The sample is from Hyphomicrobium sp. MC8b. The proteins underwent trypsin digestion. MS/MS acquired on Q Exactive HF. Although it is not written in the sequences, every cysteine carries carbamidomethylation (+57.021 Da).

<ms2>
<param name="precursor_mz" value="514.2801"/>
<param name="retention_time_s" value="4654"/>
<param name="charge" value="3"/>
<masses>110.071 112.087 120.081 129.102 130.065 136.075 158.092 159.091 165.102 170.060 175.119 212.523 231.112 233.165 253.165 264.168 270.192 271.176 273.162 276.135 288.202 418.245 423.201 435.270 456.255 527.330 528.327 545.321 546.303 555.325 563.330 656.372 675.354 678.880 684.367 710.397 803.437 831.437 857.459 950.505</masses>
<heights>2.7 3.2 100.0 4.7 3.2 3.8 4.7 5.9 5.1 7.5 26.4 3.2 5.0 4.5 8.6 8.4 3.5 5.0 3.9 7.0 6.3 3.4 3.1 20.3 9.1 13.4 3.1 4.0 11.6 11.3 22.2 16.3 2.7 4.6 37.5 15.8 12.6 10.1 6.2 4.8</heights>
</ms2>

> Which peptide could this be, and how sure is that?
LREGVEFFQFLR
How sure: very high

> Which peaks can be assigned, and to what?
mz,ion
175.119,y1+ +R
288.202,y2+ +L
435.270,y3+ +F
563.330,y4+ +Q
710.397,y5+ +F
857.459,y6+ +F
270.192,b2+ +LR
456.255,b4+ +EG
555.325,b5+ +V
684.367,b6+ +E
831.437,b7+ +F
158.092,y1-NH3+
271.176,y2-NH3+
418.245,y3-NH3+
545.321,y4-H2O+
546.303,y4-NH3+
253.165,b2-NH3+
675.354,b11-NH3++
527.330,a5+
656.372,a6+
803.437,a7+
276.135,int. FQ
423.201,int. FFQ
112.087,imm. R-NH3
120.081,imm. F

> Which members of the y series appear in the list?
y1, y2, y3, y4, y5 and y6.

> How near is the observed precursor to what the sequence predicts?
Calc. m/z 514.2805, error -0.9 ppm.

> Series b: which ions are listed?
b2, b4, b5, b6 and b7.

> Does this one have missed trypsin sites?
The chain stayed uncut after R2, which makes 1.